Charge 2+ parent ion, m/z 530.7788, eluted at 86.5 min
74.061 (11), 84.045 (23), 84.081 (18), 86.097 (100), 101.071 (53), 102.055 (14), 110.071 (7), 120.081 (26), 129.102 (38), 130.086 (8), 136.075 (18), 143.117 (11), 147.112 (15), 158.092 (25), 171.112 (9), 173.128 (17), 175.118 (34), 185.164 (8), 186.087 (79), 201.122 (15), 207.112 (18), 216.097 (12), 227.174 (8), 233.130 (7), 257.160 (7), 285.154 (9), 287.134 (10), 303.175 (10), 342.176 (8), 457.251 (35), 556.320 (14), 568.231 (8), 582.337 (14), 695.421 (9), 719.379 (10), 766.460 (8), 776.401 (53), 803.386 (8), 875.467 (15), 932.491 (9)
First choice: (cam)-AGVGYVPQGR, probability 85%
PTMs: carbamidomethylation on the N-terminus
Molecular formula: C46H73N15O14
Calculated mass: 1059.5461 Da
Mass error: -2.9 ppm
Cleavages seen: 7 of 9
Fragment ions: 175.118 -> y1 +R, 457.251 -> y4 +PQG, 556.320 -> y5 +V, 719.379 -> y6 +Y, 776.401 -> y7 +G, 875.467 -> y8 +V, 932.491 -> y9 +G, 186.087 -> b2 +(cam)-AG, 285.154 -> b3 +V, 342.176 -> b4 +G, 101.071 -> a1, 158.092 -> a2, 257.160 -> a3, 84.045 -> imm Q-NH3, 136.075 -> imm Y

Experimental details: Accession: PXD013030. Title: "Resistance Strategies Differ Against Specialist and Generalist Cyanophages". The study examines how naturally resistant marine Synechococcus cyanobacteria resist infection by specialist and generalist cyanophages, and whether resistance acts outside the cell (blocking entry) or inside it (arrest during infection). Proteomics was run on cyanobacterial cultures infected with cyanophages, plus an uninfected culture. Conditions of this sample: organism: Synechococcus; treatment: cyanophage infection. Proteolysis was carried out with trypsin. Fragment spectra were generated by HCD and measured on Q Exactive.